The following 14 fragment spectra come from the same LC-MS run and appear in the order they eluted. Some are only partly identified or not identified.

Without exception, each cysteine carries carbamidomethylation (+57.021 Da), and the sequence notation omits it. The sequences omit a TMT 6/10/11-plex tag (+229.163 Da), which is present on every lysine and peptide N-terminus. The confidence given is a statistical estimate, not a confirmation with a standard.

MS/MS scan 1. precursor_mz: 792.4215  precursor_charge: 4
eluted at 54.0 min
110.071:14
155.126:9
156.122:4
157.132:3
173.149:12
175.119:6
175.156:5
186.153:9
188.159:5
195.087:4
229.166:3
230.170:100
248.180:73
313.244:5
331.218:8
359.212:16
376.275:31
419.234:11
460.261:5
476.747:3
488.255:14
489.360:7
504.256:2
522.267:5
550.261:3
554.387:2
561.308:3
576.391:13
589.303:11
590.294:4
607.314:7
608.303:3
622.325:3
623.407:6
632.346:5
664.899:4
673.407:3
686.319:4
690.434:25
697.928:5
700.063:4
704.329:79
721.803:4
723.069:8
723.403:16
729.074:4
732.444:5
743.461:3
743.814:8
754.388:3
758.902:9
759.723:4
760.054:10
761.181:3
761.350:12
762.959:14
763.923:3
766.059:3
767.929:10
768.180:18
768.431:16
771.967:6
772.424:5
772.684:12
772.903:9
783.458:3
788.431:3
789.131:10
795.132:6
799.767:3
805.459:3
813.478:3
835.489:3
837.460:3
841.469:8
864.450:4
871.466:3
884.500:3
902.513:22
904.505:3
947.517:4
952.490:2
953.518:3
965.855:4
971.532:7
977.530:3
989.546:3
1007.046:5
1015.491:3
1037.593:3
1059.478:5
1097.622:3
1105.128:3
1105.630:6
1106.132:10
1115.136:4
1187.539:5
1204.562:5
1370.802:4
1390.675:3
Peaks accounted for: y1 376.275; y2 489.360; y3 576.391; y4 690.434; y5 805.459; y6 902.513; y7 989.546; y10++ 771.967; b1 359.212; b2 488.255; b3 589.303; b4 704.329; b5 761.350; y4-NH3 673.407; y5-NH3 788.431; y6-H2O 884.500; y7-H2O 971.532; y8-H2O++ 664.899; y10-H2O++ 762.959; b4-H2O 686.319; a1 331.218; a2 460.261; a3 561.308; precursor-H3PO4++++ 767.929; internal KPV 554.387; intact tag 230.170; precursor-H3PO4++++ 13C 768.180; precursor-H3PO4++++ 13C2 768.431
Likeliest peptide: EETN(+0.98)GPS(+79.97)NQKPVKSPDNSIK
ID confidence: 90%
Lower-ranked matches: nothing close
Chemical formula: C122[13C]16H229N30[15N]4O47P; Mass error: -5.1 ppm

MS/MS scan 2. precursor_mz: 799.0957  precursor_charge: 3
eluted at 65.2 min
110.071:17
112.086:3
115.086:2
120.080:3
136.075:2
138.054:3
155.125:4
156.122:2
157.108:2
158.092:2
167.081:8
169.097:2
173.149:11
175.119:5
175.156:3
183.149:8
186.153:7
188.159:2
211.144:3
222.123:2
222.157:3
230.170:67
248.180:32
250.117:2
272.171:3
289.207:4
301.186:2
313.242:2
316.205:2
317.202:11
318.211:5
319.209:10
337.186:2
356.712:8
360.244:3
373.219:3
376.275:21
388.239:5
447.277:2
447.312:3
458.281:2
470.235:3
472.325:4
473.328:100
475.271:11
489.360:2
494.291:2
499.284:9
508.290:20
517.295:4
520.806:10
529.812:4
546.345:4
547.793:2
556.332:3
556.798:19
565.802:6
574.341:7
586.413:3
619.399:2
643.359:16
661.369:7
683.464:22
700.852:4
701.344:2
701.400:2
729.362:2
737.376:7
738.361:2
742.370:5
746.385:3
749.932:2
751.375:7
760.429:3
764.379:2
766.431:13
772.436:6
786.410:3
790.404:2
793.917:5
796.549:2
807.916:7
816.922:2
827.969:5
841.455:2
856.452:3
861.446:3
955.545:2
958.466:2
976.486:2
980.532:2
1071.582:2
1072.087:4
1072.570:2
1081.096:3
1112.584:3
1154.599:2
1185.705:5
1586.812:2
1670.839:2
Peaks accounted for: y1 376.275; y2 473.328; y3 586.413; y4 683.464; y5 796.549; b1 317.202; b2 388.239; b3 475.271; b4 574.341; b5 661.369; b8++ 508.290; b9++ 565.802; b4-H2O 556.332; b5-H2O 643.359; b7-H2O 841.455; b8-H2O++ 499.284; b9-H2O 1112.584; b9-H2O++ 556.798; b12-H3PO4++ 700.852; b13-H3PO4++ 751.375; b14-H3PO4++ 807.916; a1 289.207; a2 360.244; a3 447.277; a4 546.345; precursor-H3PO4+++ 766.431; internal LP-CO 183.149; internal LP 211.144; internal PTRN(+0.98) 470.235; imm R-NH3 112.086; intact tag 230.170
Likeliest peptide: SASVSPTRN(+0.98)S(+79.97)SNTLPIPK
ID confidence: 80%
Lower-ranked matches: SASVSPTRNS(+79.97)SN(+0.98)TLPIPK (5%)

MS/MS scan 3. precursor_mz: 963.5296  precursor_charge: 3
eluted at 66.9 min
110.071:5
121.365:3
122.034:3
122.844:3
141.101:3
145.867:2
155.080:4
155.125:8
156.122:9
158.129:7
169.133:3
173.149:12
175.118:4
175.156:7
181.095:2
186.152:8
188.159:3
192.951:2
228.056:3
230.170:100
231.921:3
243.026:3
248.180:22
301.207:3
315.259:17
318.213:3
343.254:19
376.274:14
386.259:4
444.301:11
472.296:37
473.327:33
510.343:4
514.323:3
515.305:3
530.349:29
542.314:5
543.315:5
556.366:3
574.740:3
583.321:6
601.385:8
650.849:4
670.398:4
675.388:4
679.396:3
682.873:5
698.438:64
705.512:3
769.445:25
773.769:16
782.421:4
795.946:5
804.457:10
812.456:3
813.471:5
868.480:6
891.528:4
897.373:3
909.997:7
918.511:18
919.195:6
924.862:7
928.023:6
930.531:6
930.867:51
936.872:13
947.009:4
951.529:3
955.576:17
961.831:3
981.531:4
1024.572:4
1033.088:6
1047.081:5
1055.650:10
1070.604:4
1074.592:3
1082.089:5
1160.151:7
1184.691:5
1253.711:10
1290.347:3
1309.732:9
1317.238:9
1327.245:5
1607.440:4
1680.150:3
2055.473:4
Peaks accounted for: y1 376.274; y2 473.327; y3 530.349; y4 601.385; y5 698.438; y8 955.576; y9 1070.604; y11++ 670.398; y13++ 769.445; b1 343.254; b2 472.296; b5 1055.650; b6 1184.691; b11++ 909.997; y15-H3PO4++ 868.480; y18-H3PO4++ 1160.151; b7-H3PO4 1253.711; b10-H3PO4++ 804.457; b12-H3PO4++ 918.511; b15-H3PO4++ 1047.081; a1 315.259; a2 444.301; precursor-H3PO4+++ 930.867; internal GP 155.080; internal PTRIN(+0.98) 583.321; intact tag 230.170
Likeliest peptide: LEPKEES(+79.97)PTRIN(+0.98)GSIPAGPK
ID confidence: 90%
Lower-ranked matches: nothing close
Chemical formula: C116[13C]12H214N28[15N]3O41P; Mass error: +0.2 ppm

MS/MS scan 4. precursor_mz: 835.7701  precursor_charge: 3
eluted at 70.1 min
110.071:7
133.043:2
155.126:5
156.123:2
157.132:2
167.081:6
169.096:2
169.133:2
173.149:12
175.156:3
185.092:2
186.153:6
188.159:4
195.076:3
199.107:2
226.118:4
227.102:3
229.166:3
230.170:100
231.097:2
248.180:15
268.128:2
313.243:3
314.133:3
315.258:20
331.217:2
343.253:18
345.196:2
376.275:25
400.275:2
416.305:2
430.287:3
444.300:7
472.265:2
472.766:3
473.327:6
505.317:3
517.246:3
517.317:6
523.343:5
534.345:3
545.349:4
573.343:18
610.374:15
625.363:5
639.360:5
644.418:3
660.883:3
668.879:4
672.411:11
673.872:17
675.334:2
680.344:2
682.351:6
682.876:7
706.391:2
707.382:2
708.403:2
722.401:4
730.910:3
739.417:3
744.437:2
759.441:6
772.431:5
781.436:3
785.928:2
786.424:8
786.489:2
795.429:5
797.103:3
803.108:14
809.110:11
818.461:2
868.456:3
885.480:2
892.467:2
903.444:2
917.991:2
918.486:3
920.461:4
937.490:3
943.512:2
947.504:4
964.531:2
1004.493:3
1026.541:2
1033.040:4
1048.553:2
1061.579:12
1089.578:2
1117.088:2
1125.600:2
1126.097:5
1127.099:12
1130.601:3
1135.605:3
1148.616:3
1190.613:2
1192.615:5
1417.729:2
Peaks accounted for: y1 376.275; y2 523.343; y3 610.374; y4 739.417; y6 964.531; y7 1061.579; b1 343.253; b2 444.300; b3 573.343; b4 672.411; b5 759.441; y5-H2O 818.461; y6-NH3 947.504; y8-H3PO4 1130.601; y9-H3PO4++ 744.437; b10-H3PO4++ 785.928; a1 315.258; a2 416.305; a3 545.349; a4 644.418; internal PES 314.133; imm C(cam) 133.043; intact tag 230.170; b10-H3PO4++ 13C 786.424
Likeliest peptide: ITEVSCKS(+79.97)PQPESFK as its M+1 isotope
ID confidence: 98%
Lower-ranked matches: nothing close
Chemical formula: C99[13C]12H182N22[15N]3O35PS

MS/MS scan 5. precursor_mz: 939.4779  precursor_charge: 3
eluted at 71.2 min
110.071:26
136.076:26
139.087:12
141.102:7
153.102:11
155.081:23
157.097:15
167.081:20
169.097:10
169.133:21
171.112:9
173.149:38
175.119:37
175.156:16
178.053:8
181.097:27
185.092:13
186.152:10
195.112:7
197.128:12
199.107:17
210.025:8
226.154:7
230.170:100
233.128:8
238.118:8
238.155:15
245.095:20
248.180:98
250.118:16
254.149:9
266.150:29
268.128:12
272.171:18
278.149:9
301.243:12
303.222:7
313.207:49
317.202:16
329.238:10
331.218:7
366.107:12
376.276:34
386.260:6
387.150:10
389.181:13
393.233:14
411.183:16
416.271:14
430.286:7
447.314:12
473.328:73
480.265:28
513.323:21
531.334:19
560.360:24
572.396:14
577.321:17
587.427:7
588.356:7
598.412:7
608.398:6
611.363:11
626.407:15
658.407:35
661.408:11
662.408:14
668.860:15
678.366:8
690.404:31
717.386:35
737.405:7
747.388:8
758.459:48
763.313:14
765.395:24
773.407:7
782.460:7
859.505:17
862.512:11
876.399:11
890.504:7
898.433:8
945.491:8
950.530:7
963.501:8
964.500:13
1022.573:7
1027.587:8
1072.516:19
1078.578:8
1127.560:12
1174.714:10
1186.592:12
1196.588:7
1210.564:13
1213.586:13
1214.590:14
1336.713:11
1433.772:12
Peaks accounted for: y1 376.276; b1 317.202; b2 416.271; b11 1336.713; b12 1433.772; y3-NH3++ 266.150; b4-H2O 658.407; intact tag 230.170
Likeliest peptide: SVLFGLMNSGTPEDSEFRADGK as its M+1 isotope
ID confidence: 25%
Lower-ranked matches: none of these (75%)

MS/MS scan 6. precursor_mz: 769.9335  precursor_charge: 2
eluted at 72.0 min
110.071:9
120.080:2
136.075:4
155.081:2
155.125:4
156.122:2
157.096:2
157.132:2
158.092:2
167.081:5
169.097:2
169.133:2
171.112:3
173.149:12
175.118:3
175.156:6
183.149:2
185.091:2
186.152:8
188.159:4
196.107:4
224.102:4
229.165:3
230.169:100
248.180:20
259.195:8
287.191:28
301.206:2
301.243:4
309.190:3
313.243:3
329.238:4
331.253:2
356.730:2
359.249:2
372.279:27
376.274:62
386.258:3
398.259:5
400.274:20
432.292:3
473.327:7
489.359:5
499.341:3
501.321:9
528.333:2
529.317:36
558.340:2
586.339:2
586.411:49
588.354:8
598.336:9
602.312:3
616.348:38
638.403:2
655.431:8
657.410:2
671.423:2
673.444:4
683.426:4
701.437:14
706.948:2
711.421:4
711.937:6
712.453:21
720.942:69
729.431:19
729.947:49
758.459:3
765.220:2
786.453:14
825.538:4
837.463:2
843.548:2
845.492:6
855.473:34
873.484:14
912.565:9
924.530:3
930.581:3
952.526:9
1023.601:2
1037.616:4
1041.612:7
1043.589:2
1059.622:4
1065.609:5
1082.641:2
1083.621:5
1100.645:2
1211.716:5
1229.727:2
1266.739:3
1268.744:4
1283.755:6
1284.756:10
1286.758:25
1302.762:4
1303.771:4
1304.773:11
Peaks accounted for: y1 376.274; y2 473.327; y3 586.411; y4 701.437; b1 329.238; b2 400.274; b4 558.340; b5 671.423; y1-NH3 359.249; y4-H2O 683.426; y8-H3PO4 1041.612; b7-H3PO4 855.473; b9-H3PO4 1065.609; a1 301.243; a2 372.279; precursor-H3PO4++ 720.942; intact tag 230.169
Likeliest peptide: VAASLS(+79.97)DIPK
ID confidence: 95%
Lower-ranked matches: nothing close
Chemical formula: C60[13C]8H118N13[15N]2O22P; Mass error: +0.1 ppm; Specificity: one end was not made by the enzyme

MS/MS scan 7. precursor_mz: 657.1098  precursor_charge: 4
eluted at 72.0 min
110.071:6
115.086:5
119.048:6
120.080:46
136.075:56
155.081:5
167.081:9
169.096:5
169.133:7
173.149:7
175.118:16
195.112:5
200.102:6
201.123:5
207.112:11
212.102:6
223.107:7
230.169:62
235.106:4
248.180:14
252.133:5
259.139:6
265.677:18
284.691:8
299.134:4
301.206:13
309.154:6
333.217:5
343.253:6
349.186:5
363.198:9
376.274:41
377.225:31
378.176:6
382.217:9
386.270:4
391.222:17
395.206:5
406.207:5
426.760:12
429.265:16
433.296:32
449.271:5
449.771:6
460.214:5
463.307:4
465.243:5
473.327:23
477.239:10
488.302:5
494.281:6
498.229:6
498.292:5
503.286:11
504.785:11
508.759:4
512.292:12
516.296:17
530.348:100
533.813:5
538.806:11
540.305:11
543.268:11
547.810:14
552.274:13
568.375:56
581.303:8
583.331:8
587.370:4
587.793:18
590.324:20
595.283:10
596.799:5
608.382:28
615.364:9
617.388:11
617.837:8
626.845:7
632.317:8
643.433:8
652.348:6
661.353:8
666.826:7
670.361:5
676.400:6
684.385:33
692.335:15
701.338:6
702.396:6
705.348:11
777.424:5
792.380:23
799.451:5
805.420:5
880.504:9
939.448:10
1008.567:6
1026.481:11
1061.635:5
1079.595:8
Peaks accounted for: y1 376.274; y2 433.296; y3 530.348; y3++ 265.677; y4 643.433; b1 301.206; b2 429.265; b3 516.296; b4 615.364; b5-H3PO4 684.385; b7-H3PO4 880.504; b8-H3PO4 1008.567; b9-H3PO4 1079.595; a3 488.302; a4 587.370; internal PGG 212.102; internal PPG 252.133; internal PGGS 299.134; internal PPGG 309.154; internal PPPG 349.186; internal PPPGG 406.207; internal PGGSAQ 498.229; internal PVQAPP 590.324; intact tag 230.169
Likeliest peptide: AQSVS(+79.97)PVQAPPPGGSAQLLPGK as its M+1 isotope
ID confidence: 99%
Lower-ranked matches: nothing close
Chemical formula: C108[13C]8H193N28[15N]2O36P

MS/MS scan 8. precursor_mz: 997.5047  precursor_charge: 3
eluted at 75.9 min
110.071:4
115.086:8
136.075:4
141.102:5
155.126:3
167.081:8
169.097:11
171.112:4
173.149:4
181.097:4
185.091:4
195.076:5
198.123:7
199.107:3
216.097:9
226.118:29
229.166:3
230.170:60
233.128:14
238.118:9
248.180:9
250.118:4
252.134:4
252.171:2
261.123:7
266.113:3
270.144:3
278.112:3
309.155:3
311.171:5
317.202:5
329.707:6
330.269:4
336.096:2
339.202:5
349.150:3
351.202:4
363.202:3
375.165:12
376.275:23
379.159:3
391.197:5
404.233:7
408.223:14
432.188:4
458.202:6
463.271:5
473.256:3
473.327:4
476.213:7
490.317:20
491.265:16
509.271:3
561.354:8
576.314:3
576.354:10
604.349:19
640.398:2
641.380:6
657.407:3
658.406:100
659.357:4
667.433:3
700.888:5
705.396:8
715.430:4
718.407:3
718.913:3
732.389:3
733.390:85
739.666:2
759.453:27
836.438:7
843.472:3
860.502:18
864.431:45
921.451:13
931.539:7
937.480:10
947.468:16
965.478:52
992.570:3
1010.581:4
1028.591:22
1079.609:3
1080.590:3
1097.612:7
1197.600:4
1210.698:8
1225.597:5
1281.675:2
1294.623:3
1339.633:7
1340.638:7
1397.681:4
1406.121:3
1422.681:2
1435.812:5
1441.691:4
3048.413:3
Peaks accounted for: y1 376.275; y2 490.317; y3 561.354; y4 658.406; y4++ 329.707; y5 759.453; y6 860.502; y7 931.539; y8 1028.591; b1 317.202; b2 404.233; b3 491.265; b4 604.349; b5 733.390; y4-H2O 640.398; y4-NH3 641.380; y6-NH3 843.472; y8-H2O 1010.581; y9-H3PO4 1097.612; y10-H3PO4 1210.698; y12-H3PO4 1435.812; y12-H3PO4++ 718.407; y15-H2O++ 947.468; b3-H2O 473.256; a3 463.271; a4 576.354; a5 705.396; internal PA-CO 141.102; internal PA 169.097; internal TP-CO 171.112; internal TP-H2O 181.097; internal PQ-CO 198.123; internal TP 199.107; internal NT 216.097; internal PQ 226.118; internal PY-CO 233.128; internal YN-CO 250.118; internal PAT-H2O 252.134; internal PY 261.123; internal PAT 270.144; internal YN 278.112; internal S(+79.97)PA 336.096; internal PQL 339.202; internal PYN 375.165; internal YNT 379.159; internal TPYN 476.213; imm Y 136.075; intact tag 230.170; y12-H3PO4++ 13C 718.913
Likeliest peptide: SSSLEM(+15.99)TPYNTPQLS(+79.97)PATTPANK as its M+1 isotope
ID confidence: 95%
Lower-ranked matches: nothing close
Chemical formula: C120[13C]8H208N29[15N]2O46PS

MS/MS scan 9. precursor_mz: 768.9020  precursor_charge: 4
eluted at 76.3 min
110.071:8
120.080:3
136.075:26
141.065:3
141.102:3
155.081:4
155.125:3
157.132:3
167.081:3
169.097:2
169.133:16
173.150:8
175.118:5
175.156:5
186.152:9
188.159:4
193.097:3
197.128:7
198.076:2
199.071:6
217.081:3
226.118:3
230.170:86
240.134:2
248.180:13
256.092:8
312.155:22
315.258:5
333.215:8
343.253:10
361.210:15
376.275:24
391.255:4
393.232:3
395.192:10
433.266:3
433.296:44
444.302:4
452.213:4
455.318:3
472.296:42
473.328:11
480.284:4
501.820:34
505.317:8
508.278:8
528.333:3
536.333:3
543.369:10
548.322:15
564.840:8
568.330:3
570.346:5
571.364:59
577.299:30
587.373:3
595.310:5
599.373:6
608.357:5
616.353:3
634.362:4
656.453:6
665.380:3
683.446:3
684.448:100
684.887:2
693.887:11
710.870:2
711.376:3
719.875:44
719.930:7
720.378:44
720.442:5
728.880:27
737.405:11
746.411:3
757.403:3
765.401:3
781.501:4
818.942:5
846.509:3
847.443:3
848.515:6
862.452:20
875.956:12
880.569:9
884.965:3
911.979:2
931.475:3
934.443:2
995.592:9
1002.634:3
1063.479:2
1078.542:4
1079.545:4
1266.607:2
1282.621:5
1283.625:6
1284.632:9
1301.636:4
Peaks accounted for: y1 376.275; y2 433.296; y3 548.322; y5 1002.634; y5++ 501.820; y11++ 746.411; b1 343.253; b2 472.296; b3 571.364; b4 684.448; b5 781.501; b6 880.569; b7 995.592; y6-H2O++ 536.333; y7-H2O++ 564.840; y8-H2O++ 608.357; y9-H2O++ 665.380; y10-H2O++ 693.887; y11-H2O++ 737.405; a1 315.258; a2 444.302; a3 543.369; a4 656.453; internal PV-CO 169.133; internal PV 197.128; internal DT-H2O 199.071; internal DT 217.081; internal PVD 312.155; internal PK 455.318; internal PKN(+0.98) 570.346; internal GSPK 599.373; imm Y 136.075; intact tag 230.170
Likeliest peptide: IEVLPVDTGAGGY(+79.97)SGNSGSPKN(+0.98)GK
ID confidence: 90%
Lower-ranked matches: nothing close
Chemical formula: C122[13C]12H218N30[15N]3O46P; Mass error: +0.1 ppm

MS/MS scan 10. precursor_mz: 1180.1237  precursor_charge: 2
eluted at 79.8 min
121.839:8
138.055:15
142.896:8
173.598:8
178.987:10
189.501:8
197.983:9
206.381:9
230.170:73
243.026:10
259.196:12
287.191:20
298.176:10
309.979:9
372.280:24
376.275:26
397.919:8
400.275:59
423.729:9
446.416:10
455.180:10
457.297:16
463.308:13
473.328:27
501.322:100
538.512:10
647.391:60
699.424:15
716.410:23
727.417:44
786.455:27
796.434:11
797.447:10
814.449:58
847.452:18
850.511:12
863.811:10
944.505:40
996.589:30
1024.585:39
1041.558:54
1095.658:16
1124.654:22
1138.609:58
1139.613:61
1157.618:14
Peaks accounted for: y1 376.275; y2 463.308; y4 647.391; b1 287.191; b2 400.275; b3 501.322; b5 727.417; b6 814.449; b8 1024.585; y5-H3PO4 716.410; y6-H3PO4 847.452; y7-H3PO4 944.505; y8-H3PO4 1041.558; y9-H3PO4 1138.609; b6-H2O 796.434; a1 259.196; a2 372.280; a3 473.328; a5 699.424; a6 786.455; a8 996.589; internal SPI 298.176; intact tag 230.170; y9-H3PO4 13C 1139.613
Likeliest peptide: GLTPESPIVPPPMS(+79.97)PSSK
ID confidence: 99%
Lower-ranked matches: nothing close
Chemical formula: C97[13C]8H174N21[15N]2O33PS; Mass error: +0.7 ppm; Specificity: one end was not made by the enzyme

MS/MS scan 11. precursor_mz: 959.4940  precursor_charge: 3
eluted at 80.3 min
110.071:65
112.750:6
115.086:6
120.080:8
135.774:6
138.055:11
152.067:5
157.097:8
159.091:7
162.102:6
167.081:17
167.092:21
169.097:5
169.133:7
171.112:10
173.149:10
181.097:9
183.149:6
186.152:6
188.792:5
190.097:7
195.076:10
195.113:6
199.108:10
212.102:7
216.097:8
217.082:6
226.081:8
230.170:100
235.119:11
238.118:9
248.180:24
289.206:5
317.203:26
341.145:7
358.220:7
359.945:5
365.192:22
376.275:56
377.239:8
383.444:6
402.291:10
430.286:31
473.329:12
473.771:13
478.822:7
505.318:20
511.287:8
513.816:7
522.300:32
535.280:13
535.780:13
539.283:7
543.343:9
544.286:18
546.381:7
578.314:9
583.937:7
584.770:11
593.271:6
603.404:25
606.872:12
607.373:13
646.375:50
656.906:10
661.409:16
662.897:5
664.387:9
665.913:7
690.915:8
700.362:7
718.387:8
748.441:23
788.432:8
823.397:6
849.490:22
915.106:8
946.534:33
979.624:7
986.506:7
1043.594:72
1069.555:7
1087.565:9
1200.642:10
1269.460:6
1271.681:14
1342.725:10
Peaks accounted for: y1 376.275; y2 505.318; y4 661.409; y5 748.441; y6 849.490; y7 946.534; y7++ 473.771; y8 1043.594; y8++ 522.300; y12++ 718.387; b1 317.203; b2 430.286; b4 664.387; b4-H2O 646.375; b7-H2O 986.506; b8-H3PO4 1087.565; b9-H3PO4 1200.642; b10-H3PO4 1271.681; b11-H3PO4 1342.725; a1 289.206; a2 402.291; internal GV 157.097; internal AP 169.097; internal PT-CO 171.112; internal PT-H2O 181.097; internal PP 195.113; internal PT 199.108; internal HP 235.119; internal PQN(+0.98) 341.145; internal PPTSGV 539.283; imm H 110.071; imm F 120.080; intact tag 230.170
Likeliest peptide: SLFSPQN(+0.98)T(+79.97)LAAPTGHPPTSGVEK as its M+1 isotope
ID confidence: 70%
Lower-ranked matches: SLFSPQ(+0.98)NT(+79.97)LAAPTGHPPTSGVEK as its M+1 isotope (15%)

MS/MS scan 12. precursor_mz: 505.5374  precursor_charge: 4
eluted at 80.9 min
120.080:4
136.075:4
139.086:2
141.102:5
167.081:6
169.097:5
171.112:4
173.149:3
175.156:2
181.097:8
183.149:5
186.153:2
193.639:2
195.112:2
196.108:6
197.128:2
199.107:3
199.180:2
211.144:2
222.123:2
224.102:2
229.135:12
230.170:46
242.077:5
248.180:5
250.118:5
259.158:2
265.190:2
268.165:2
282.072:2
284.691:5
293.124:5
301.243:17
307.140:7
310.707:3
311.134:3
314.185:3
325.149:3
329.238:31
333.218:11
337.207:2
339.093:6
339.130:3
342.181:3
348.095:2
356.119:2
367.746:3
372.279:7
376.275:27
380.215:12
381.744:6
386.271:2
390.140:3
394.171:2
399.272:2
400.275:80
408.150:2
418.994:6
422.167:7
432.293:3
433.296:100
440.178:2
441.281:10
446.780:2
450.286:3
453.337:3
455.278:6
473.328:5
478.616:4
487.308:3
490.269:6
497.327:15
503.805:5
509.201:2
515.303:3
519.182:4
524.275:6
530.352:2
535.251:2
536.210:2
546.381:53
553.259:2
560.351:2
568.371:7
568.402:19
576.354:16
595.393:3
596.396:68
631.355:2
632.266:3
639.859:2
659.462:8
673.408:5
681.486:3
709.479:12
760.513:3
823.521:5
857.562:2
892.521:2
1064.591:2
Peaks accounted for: y1 376.275; y2 433.296; y3 546.381; y4 659.462; y5 760.513; y6 857.562; b1 329.238; b2 400.275; b3 497.327; b4 596.396; b5 709.479; b6 823.521; b9-H3PO4 1064.591; a1 301.243; a2 372.279; a4 568.402; a5 681.486; internal AP-CO 141.102; internal AP 169.097; internal LG 171.112; internal PT-H2O 181.097; internal PV 197.128; internal PT 199.107; internal APV 268.165; intact tag 230.170
Likeliest peptide: VAPVINN(+0.98)GS(+79.97)PTILGK
ID confidence: 80%
Lower-ranked matches: VAPVINNGS(+79.97)PTILGK as its M+1 isotope (10%)

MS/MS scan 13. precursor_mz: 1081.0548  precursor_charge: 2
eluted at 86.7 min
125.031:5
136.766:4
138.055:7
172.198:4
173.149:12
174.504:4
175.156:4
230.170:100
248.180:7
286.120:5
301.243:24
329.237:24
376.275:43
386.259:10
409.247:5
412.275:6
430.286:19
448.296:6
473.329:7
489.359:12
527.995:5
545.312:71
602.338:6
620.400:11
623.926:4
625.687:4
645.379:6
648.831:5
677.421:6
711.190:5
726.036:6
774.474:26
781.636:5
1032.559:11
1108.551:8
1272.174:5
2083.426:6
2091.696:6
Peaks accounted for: y1 376.275; y2 489.359; y3 620.400; y4 677.421; y5 774.474; b1 329.237; b2 430.286; b3 545.312; b4 602.338; b2-H2O 412.275; a1 301.243; internal PGM 286.120; intact tag 230.170
Likeliest peptide: VTN(+0.98)GAFT(+79.97)GEISPGMIK
ID confidence: 90%
Lower-ranked matches: nothing close
Chemical formula: C87[13C]8H156N19[15N]2O31PS; Mass error: +0.3 ppm

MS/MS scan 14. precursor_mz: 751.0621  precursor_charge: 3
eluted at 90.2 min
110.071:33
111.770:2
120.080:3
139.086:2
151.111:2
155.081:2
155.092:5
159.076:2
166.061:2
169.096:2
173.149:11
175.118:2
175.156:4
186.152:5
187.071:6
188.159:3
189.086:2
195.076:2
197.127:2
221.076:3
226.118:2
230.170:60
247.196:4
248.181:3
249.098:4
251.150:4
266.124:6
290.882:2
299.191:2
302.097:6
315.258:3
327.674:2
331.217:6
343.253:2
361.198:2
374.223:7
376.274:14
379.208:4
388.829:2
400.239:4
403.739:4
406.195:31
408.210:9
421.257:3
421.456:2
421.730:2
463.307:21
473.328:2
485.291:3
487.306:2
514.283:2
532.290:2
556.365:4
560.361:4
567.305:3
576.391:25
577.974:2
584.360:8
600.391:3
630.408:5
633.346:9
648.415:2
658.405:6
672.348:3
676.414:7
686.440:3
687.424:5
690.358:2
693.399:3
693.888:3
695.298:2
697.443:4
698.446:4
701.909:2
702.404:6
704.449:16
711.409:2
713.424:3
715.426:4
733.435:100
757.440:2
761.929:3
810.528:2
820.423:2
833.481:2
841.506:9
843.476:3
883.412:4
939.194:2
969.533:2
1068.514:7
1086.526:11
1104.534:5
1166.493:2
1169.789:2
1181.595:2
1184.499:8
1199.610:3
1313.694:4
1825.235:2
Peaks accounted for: y1 376.274; y2 463.307; y3 576.391; y4 704.449; y5 841.506; y5++ 421.257; b1 331.217; b3 532.290; b6 883.412; b9 1184.499; y4-H2O 686.440; y4-NH3 687.424; b2-H2O 400.239; b3-H2O 514.283; b4-H2O 695.298; b5-H3PO4 672.348; b9-H3PO4 1086.526; b9-H2O 1166.493; b10-H3PO4 1199.610; internal GED 302.097; internal IHQ 379.208; imm H 110.071; intact tag 230.170
Likeliest peptide: TSNT(+79.97)GLGEDIIHQLSK
ID confidence: 60%
Lower-ranked matches: TS(+79.97)NTGLGEDIIHQLSK (35%)

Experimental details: Sample: Homo sapiens. Sample conditions: strain: HuCCT1; material: biliary tract cancer cells; extract: IMAC phosphopeptide enrichment. The peptides result from digestion with trypsin. Mass spectrometer used: Q Exactive.